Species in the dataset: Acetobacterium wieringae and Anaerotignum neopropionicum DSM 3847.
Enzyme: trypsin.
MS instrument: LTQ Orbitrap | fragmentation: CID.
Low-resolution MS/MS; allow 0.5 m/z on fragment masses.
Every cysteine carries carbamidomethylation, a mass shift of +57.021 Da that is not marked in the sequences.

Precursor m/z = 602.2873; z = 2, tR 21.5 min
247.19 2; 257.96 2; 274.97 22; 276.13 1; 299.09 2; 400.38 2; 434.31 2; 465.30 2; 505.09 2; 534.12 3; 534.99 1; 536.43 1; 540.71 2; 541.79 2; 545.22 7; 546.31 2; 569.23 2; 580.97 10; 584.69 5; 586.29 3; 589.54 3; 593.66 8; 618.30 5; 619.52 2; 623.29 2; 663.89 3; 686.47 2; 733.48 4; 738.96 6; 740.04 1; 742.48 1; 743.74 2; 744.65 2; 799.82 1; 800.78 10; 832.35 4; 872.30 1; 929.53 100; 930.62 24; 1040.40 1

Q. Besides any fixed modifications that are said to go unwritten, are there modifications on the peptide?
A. The answer is no.

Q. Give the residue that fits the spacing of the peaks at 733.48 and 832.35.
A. The spacing comes out at 98.87. That corresponds to valine (V), residue mass 99.07.

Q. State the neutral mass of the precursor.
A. From (m/z − 1.00728) × 2 we get 1202.560 Da.

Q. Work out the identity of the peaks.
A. 618.30 is y(6), 733.48 is y(7), 832.35 is y(8), 929.53 is y(9), 545.22 is y(10) 2+, 274.97 is b(2), 586.29 is b(5), 930.62 is y(9) iso1

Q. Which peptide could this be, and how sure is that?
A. {"NCPVDAITGEK": "secure, 99%"}

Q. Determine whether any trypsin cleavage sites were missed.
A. None.

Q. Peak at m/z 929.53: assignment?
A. m/z 929.53 is assigned as y(9), that is, the last 9 residues (PVDAITGEK), charge 1+.

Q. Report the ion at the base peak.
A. m/z: 929.53 | Ion: y(9) | Description: the last 9 residues (PVDAITGEK), charge 1+

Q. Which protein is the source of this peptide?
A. NADH-quinone oxidoreductase subunit NuoF (FXB42_01830, A0A5D0WX77, Acetobacterium wieringae), residues 544 to 554.